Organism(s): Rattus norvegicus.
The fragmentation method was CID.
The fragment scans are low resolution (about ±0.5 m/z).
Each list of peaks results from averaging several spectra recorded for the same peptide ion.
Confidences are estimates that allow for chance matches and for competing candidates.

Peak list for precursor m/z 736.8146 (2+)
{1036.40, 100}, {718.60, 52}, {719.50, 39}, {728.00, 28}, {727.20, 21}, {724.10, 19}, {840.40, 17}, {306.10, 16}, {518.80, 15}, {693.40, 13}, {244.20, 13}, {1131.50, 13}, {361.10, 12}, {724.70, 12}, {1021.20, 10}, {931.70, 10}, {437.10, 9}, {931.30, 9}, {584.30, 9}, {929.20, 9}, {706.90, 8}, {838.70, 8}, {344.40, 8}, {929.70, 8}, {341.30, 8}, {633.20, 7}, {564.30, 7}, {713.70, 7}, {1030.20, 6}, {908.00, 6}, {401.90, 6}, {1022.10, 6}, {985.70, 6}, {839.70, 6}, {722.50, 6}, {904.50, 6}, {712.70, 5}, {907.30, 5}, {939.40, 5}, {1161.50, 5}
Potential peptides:
#1 SCDMPVFENAMTK - very strong
Modifications: none | Theoretical neutral mass: 1471.6146 Da | Backbone bonds with an ion: 5 of 12 | Stretches of unproven order: S1-D3, F7-E8, N9-K13
Matched peaks: 306.10 [b3+] | 361.10 [y3-H2O+] | 437.10 [b4+] | 518.80 [y9++] | 564.30 [y5+] | 584.30 [y10++] | 633.20 [b6+] | 693.40 [y6+ or y12++] | 728.00 [p-H2O++] | 840.40 [y7+] | 939.40 [y8+] | 1036.40 [y9+]